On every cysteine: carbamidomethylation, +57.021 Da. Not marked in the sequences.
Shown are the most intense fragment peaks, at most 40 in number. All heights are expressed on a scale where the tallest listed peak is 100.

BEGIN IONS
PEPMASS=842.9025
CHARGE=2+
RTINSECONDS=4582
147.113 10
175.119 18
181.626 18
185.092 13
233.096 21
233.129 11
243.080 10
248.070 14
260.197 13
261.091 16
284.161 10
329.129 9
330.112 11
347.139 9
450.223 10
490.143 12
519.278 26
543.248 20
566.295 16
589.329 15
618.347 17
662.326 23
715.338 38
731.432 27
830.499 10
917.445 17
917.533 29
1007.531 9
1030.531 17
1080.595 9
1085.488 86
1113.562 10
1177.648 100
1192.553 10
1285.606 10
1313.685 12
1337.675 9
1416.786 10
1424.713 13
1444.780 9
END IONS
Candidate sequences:
1. EMSCPYSVLVSGDIK [99%]
Mods: only the fixed ones; Matched intensity: 48%; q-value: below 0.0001
Fragment ions:
* 147.113 = y1
* 260.197 = y2
* 519.278 = y5
* 618.347 = y6
* 731.432 = y7
* 830.499 = y8
* 917.533 = y9
* 1080.595 = y10
* 1177.648 = y11
* 589.329 = y11(2+)
* 1337.675 = y12
* 1424.713 = y13
* 261.091 = b2
* 243.080 = b2-18
* 330.112 = b3-18
* 490.143 = b4-18
* 233.096 = a2
* 248.070 = internal-SC
Likely co-fragmented peptide: RYDVGAPSAITISLPGTDPQDAER [z=3] - y1 175.119, b6 662.326, y6 715.338, b9 917.445, b10 1030.531, y10 1085.488, y12 1285.606, b14 1444.780

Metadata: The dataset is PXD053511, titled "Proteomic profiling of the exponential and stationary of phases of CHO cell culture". Source species: Cricetulus griseus. Recorded for this sample: strain: CHO-K1GS (non-antibody producing); material: cell pellet; medium: CD FortiCHO with 4 mM L-glutamine; treatment: cycloheximide before harvest; dose: 100 µg/ml for 5 min; time: 96 h (exponential phase). Digestion: trypsin. Instrument and fragmentation method: Orbitrap Eclipse, HCD.